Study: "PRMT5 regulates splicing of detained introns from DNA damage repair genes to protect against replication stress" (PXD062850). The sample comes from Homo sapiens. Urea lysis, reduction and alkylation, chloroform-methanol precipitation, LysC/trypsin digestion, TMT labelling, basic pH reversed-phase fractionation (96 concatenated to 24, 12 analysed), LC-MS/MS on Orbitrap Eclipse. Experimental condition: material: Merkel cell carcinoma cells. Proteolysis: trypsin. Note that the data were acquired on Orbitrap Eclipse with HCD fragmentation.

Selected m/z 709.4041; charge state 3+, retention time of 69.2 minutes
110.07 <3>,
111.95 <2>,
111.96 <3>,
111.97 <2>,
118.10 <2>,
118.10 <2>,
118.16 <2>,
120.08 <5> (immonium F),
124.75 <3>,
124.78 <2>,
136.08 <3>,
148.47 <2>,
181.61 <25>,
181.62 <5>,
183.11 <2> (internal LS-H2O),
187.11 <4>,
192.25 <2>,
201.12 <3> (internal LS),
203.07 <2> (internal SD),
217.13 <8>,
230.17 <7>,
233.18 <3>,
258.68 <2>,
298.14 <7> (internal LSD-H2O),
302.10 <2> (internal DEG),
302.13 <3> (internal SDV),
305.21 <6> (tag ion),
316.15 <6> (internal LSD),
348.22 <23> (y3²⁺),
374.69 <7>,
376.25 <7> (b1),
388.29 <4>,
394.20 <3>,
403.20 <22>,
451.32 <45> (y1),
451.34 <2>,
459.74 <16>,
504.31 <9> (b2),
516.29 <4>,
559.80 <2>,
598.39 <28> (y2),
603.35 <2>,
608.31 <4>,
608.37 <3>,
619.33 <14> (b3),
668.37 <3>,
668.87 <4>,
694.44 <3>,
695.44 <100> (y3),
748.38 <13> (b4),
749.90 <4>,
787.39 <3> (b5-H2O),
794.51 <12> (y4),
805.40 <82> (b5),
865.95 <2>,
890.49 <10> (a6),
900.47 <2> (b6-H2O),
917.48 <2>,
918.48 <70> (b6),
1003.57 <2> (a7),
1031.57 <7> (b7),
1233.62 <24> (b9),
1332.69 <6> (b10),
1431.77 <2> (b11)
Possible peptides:
1. [TMTpro]-AQDEGLLSDVVPFK[TMTpro]: 99%
PTMs: a TMTpro tag on the N-terminus and a TMTpro tag on K14; Monoisotopic mass: 2125.1916 Da; Explained intensity: 74%; Cleavages seen: 12 of 13; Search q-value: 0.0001; Protein match: Trifunctional enzyme subunit beta, mitochondrial (HADHB, P55084); Taxon: Homo sapiens; Observed mass: 2125.190 Da; Order not fixed by the main ion series: S8-D9